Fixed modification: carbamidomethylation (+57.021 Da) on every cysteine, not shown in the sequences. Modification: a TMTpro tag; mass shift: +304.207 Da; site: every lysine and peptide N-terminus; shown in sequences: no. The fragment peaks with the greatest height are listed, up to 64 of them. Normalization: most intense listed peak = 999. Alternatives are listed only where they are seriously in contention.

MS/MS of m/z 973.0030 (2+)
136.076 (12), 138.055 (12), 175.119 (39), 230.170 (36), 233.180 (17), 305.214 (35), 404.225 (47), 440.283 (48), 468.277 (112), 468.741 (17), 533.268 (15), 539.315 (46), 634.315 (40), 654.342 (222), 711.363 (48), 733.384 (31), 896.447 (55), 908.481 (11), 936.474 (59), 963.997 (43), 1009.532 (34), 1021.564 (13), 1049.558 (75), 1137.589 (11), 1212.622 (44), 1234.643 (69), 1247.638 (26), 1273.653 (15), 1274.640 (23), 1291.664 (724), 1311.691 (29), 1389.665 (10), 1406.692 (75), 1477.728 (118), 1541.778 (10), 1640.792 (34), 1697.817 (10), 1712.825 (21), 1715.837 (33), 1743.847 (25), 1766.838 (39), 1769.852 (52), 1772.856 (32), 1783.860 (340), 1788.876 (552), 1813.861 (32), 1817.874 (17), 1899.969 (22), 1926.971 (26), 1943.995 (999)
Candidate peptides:
- YADGPQLYVTEQTR: almost certain
Mods: only the fixed ones; Molecular formula: C80[13C]7H134N20[15N]2O28; Backbone bonds with an ion: 12 of 13; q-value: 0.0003; Precursor neutral mass: 1943.991 Da
What each peak is: 1291.664 (y11); 654.342 (b3); 1477.728 (y13); 468.277 (b1); 1049.558 (b7); 1406.692 (y12); 1234.643 (y10); 936.474 (b6); 896.447 (y7); 711.363 (b4); 440.283 (a1); 404.225 (y3); 539.315 (b2); 1212.622 (b8); 963.997 (precursor-H2O²⁺); 634.315 (y5); 175.119 (y1); 305.214 (tag ion); 1009.532 (y8); 733.384 (y6); 1311.691 (b9); 1274.640 (y11-NH3); 1273.653 (y11-H2O); 533.268 (y4); 1021.564 (a7); 136.076 (immonium Y); 1137.589 (y9); 908.481 (a6); 1389.665 (y12-NH3); 1541.778 (b11)

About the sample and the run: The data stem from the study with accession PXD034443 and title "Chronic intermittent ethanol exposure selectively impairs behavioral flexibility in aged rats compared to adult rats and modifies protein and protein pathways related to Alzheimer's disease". The sample was prepared from Rattus norvegicus. Sample details: material: hippocampus; time: young adult (8 weeks old at start); tmt mix: ethanol gavage and water gavage rats; fraction: 19. Protein cleavage by trypsin. Recorded on Q Exactive HF.